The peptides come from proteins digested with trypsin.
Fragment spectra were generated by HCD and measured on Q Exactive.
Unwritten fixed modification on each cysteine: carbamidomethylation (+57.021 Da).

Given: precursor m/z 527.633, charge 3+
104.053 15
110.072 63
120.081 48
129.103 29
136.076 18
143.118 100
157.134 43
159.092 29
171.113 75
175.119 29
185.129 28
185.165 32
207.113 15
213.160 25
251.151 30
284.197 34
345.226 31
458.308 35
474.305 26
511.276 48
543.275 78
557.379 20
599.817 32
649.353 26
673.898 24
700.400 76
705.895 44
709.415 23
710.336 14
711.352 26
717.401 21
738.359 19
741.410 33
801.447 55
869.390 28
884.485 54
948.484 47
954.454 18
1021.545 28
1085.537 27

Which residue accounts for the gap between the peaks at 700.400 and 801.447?
Peak-to-peak difference 101.047; matches threonine (T), residue mass 101.048.

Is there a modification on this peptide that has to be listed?
Yes, the following: oxidation on M7.

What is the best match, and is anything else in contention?
VALVIHM[+15.9949]TPESVLR 0.99

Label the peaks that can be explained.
[(175.12, "y1"), (474.31, "y4"), (700.40, "y6"), (801.45, "y7"), (948.48, "y8"), (1085.54, "y9"), (543.28, "y9^2"), (599.82, "y10^2"), (649.35, "y11^2"), (705.90, "y12^2"), (741.41, "y13^2"), (171.11, "b2"), (284.20, "b3"), (884.49, "y8-CH4SO"), (1021.55, "y9-CH4SO"), (511.28, "y9-CH4SO^2"), (673.90, "y12-CH4SO^2"), (709.42, "y13-CH4SO^2"), (143.12, "a2"), (157.13, "AL-CO internal"), (185.13, "AL internal"), (185.17, "LV-CO internal"), (213.16, "LV internal"), (251.15, "IH internal"), (104.05, "imm. M"), (110.07, "imm. H")]